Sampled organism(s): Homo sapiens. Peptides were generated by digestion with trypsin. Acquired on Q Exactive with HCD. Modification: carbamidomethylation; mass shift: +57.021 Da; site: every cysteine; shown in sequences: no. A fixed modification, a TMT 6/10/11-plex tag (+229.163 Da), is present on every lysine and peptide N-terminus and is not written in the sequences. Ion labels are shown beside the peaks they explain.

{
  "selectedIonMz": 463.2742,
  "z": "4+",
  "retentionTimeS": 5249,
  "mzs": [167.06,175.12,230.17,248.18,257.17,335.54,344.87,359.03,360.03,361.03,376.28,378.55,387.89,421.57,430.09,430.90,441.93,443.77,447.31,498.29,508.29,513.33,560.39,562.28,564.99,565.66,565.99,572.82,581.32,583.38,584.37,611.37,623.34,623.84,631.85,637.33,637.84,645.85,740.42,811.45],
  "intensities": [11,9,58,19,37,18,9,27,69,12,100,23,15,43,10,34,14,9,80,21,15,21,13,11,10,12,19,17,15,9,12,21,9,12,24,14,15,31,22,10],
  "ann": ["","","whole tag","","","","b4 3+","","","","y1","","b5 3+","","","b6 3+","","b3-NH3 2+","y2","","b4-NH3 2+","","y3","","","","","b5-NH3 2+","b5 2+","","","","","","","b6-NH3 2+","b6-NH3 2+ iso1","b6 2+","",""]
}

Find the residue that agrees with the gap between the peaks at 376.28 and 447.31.
Measured gap 71.03 versus residue mass 71.04: a match to alanine (A).

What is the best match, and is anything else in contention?
RKCEEEIAK
Assignment confidence: almost certain
Lower-ranked matches: nothing close

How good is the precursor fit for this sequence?
theoretical_mz=463.2748; error=-1.2 ppm.

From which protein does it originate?
Kinesin-1 heavy chain (KIF5B, P33176), residues 419 to 427.